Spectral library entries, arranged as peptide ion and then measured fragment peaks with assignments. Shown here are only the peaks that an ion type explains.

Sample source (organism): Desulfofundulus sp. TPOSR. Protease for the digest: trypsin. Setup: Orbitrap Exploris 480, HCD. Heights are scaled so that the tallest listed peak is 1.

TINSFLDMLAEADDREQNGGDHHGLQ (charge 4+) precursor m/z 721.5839
(101.072 0.055) imm(Q)
(102.056 0.044) imm(E)
(104.054 0.090) imm(M)
(110.072 0.079) imm(H)
(120.081 0.247) imm(F)
(147.078 0.066) y1
(174.089 0.062) internal NS-CO
(187.145 1.000) a2
(201.089 0.034) internal AE
(202.083 0.096) internal NS
(207.115 0.044) internal SF-CO
(215.140 0.240) b2
(229.119 0.042) internal LD
(235.110 0.033) internal SF
(329.185 0.060) b3
(331.144 0.040) internal NSF-H2O
(349.151 0.143) internal NSF
(360.160 0.055) internal LDM
(376.190 0.056) internal FLD
(454.242 0.127) y4
(545.279 0.037) b5-H2O
(563.286 0.047) b5
(591.302 0.111) y5
(674.314 0.066) y12 2+
(731.825 0.105) y13 2+
(774.356 0.038) y21 3+
(789.343 0.094) y14 2+
(791.392 0.085) b7
(815.864 0.039) y15-H2O 2+
(816.352 0.068) y15-NH3 2+
(824.858 0.205) y15 2+
(880.373 0.070) y16-H2O 2+
(880.868 0.102) y16-NH3 2+
(889.380 0.337) y16 2+
(904.424 0.035) b8-H2O
(915.893 0.086) y17-H2O 2+
(916.397 0.126) y9-H2O
(922.444 0.037) b8
(924.903 0.625) y17 2+
(934.410 0.041) y9
(972.943 0.042) y18-NH3 2+
(981.439 0.162) y18 2+
(1038.461 0.039) y19-NH3 2+
(1046.975 0.128) y19 2+
(1095.477 0.059) y20-H2O 2+
(1104.485 0.291) y20 2+
(1152.497 0.037) y21-NH3 2+
(1161.029 0.138) y21 2+
(1234.550 0.075) y22 2+
Match confidence: firm, 99%